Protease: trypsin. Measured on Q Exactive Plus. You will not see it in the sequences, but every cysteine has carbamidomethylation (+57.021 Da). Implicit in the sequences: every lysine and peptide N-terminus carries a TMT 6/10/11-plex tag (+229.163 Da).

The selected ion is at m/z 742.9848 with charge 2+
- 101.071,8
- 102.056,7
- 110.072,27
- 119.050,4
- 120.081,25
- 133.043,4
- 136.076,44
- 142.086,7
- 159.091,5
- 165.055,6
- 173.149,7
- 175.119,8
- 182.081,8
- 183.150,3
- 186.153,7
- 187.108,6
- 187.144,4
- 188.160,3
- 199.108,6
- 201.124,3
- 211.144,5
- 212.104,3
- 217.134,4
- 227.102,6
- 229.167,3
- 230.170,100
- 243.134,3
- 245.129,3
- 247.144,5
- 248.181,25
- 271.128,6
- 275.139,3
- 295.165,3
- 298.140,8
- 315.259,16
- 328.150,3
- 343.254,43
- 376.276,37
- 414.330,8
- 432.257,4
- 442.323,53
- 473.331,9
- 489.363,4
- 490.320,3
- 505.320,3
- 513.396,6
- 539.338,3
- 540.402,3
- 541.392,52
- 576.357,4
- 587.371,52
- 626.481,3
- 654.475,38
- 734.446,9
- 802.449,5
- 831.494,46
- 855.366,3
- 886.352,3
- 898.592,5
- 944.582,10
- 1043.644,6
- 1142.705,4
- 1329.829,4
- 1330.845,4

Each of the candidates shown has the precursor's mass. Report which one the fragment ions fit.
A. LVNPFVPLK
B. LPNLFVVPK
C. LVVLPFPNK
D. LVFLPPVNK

Answer: C, LVVLPFPNK.

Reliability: secure
Fragment assignments: 376.28 is y(1), 490.32 is y(2), 587.37 is y(3), 734.45 is y(4), 831.49 is y(5), 944.58 is y(6), 1043.64 is y(7), 1142.71 is y(8), 343.25 is b(1), 442.32 is b(2), 541.39 is b(3), 654.48 is b(4), 898.59 is b(6), 315.26 is a(1), 414.33 is a(2), 513.40 is a(3), 626.48 is a(4), 183.15 is internal-LP-28, 211.14 is internal-LP, 212.10 is internal-PN, 217.13 is internal-PF-28, 245.13 is internal-PF, 120.08 is Imm-F, 230.17 is tag ion